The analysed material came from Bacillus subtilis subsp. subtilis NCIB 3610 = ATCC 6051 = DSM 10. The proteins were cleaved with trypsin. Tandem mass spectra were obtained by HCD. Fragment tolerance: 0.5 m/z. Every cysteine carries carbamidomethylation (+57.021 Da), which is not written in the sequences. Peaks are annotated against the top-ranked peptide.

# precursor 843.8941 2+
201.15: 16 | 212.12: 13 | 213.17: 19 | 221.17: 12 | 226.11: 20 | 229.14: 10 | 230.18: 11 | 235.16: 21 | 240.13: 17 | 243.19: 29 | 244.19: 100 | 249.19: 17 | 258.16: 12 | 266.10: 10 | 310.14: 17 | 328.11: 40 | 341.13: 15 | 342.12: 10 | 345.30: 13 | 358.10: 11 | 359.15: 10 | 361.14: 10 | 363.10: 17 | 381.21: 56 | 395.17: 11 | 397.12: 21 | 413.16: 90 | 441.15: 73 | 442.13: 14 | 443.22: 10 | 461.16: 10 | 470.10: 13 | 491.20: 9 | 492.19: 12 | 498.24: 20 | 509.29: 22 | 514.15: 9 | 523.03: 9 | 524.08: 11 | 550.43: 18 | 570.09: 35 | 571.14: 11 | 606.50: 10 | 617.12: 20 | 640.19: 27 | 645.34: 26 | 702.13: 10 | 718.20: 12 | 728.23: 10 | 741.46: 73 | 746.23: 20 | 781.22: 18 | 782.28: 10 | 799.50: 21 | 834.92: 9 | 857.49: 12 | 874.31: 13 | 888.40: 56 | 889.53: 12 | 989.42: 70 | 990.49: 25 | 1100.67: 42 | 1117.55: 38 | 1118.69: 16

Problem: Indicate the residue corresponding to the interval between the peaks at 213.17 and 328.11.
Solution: The residue mass of aspartate (D) is 115.03, which matches the gap of 114.94.

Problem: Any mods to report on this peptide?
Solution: Yes, cyclisation to pyroglutamate on the N-terminus.

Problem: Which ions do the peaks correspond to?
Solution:
b2: 213.17
y2-18: 226.11
y2: 244.19
b3-18: 310.14
b3: 328.11
y3: 381.21
a4: 413.16
b4: 441.15
b4 iso1: 442.13
y4-18: 491.20
y4: 509.29
b5: 570.09
b5 iso1: 571.14
y5: 640.19
y6: 741.46
prec-18^2+: 834.92
y7: 888.40
y7 iso1: 889.53
y8: 989.42
y8 iso1: 990.49
y9: 1117.55
y9 iso1: 1118.69

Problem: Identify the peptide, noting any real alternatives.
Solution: (-17.03)-QTDLEQTFTMQHPK [99%]

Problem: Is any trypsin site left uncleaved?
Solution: The peptide contains none.

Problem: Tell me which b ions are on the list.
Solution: b2, b3, b4 and b5.

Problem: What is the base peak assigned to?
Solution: m/z 244.19, ion y2, the last 2 residues (PK), charge 1+.

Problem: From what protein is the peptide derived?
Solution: Uncharacterized protein YisT (yisT, O07939), residues 102 to 115.